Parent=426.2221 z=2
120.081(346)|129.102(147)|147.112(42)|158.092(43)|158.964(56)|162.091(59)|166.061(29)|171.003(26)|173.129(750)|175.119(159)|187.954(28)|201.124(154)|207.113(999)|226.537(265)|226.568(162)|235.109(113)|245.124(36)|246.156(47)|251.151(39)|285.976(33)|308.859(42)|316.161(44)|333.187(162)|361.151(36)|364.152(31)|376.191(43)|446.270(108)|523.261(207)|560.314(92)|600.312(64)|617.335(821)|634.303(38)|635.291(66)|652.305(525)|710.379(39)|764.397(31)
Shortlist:
  SFGNISAR: 99%
Modified residues: none
Elemental formula: C36H58N12O12
Monoisotopic mass: 850.4297 Da
Error: -0.1 ppm
Intensity explained: 67%
Backbone bonds with an ion: 7 of 7
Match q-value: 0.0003
Measured neutral mass: 850.430 Da
Order not fixed by the main ion series: none
Identified fragments: imm(F) at 120.081, y1-NH3 at 158.092, int. IS-CO at 173.129, y1 at 175.119, int. IS at 201.124, a2 at 207.113, b2 at 235.109, y2 at 246.156, y3-NH3 at 316.161, y3 at 333.187, y4 at 446.270, y5 at 560.314, y6-NH3 at 600.312, y6 at 617.335, y7 at 764.397

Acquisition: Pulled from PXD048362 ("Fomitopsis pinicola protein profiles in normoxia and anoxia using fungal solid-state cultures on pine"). The sample analysed here came from Fomitopsis pinicola. Peptides were produced with trypsin as the protease. Tandem mass spectra were obtained on Orbitrap Exploris 480.